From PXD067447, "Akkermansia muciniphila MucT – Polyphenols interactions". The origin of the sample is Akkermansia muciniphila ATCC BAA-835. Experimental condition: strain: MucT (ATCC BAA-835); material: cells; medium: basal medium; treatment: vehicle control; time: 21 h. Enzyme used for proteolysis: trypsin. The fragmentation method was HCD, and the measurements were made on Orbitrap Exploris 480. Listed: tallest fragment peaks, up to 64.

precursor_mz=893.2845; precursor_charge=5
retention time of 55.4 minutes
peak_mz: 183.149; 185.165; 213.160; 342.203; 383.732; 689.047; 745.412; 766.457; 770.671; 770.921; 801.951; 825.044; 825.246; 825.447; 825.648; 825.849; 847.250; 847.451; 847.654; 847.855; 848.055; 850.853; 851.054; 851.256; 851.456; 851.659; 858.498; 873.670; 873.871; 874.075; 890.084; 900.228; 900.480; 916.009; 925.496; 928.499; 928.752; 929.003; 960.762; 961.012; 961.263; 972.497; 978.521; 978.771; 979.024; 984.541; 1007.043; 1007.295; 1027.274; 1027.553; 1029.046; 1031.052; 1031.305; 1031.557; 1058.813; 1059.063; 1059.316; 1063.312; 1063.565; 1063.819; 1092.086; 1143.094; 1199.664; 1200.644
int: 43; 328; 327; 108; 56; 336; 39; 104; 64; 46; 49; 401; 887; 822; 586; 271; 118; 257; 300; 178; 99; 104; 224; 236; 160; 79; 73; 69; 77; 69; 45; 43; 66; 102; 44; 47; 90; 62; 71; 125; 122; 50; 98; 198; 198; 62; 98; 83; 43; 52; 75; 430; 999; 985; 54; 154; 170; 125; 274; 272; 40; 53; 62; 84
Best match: VLEPLAELFKDEVRELGASMGIPHDILWRHPFPGPGLAVR (prob. 90%)
Mass error: +1.7 ppm
Share of listed intensity explained: 42%
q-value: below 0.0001
Protein: GMP synthase (glutamine-hydrolyzing) (Amuc_0738, B2UQ39)
Species: Akkermansia muciniphila
Interpreted peaks: 185.165 a2, 213.160 b2, 342.203 b3, 383.732 y8++, 689.047 y18+++, 745.412 y13++, 766.457 y8, 801.951 y14++, 825.044 y37^5, 825.246 y37^5 isotope, 825.447 y37^5 2nd isotope, 825.648 y37^5 3rd isotope, 850.853 y38^5, 851.054 y38^5 isotope, 851.256 y38^5 2nd isotope, 851.456 y38^5 3rd isotope, 858.498 y15++, 916.009 y16++, 984.541 y17++, 1143.094 b21++